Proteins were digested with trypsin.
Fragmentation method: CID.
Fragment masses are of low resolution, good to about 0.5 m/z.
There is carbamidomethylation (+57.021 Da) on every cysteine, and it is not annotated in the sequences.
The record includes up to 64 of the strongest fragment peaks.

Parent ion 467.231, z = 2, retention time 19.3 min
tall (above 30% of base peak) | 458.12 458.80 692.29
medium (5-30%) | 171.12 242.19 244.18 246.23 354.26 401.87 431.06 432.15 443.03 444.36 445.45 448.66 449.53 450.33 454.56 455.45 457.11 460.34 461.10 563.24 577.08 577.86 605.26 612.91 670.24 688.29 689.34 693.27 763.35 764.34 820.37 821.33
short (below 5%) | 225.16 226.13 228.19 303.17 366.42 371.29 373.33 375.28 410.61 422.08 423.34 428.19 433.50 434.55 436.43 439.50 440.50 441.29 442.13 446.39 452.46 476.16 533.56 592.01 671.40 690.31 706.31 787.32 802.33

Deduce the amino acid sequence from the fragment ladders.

The neutral mass calculated from the precursor m/z 467.231 and charge 2+ is 932.447 Da.

Reading from the C-terminal end, the y series starts at water plus a proton (19.018):
y2 246.23: +227.21 = perhaps A + R, or K/Q + V, or L/I + N (order unknown)
y4 476.16: +229.93 = perhaps D + D, or E + T, or M + V (order unknown)
y5 605.26: +129.10 = E
y6 706.31: +101.05 = T
y7 763.35: +57.04 = G
y8 820.37: +57.02 = G
From the end of the y ladder to the whole peptide (MH+): 113.08 = L/I

Here is the b series, read from the N-terminus and starting from a proton (1.007):
b2 171.12: +170.11 = perhaps A + V, or G + L/I (order unknown)
b? 688.29: +517.17 = a gap, not read here
b? 787.32: +99.03 = V
From the last b ion to the whole peptide (MH+, less water): 128.12 = K/Q

The steps fix LGGTE<gap 229.93>V(K/Q), where a mass stands for residues that they leave open. Each L may be isoleucine.

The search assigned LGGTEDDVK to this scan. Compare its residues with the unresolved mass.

Gap 229.93 -> DD (230.054)
Total: 932.445 Da calculated, 932.447 Da from the precursor.

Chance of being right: 99%
Identified fragments: 246.23 y(2), 476.16 y(4), 605.26 y(5), 706.31 y(6), 763.35 y(7), 820.37 y(8), 171.12 b(2), 688.29 b(7), 787.32 b(8), 802.33 y(8)-H2O, 670.24 b(7)-H2O, 458.12 precursor-H2O(2+), 671.40 b(7)-H2O 13C, 764.34 y(7) 13C, 821.33 y(8) 13C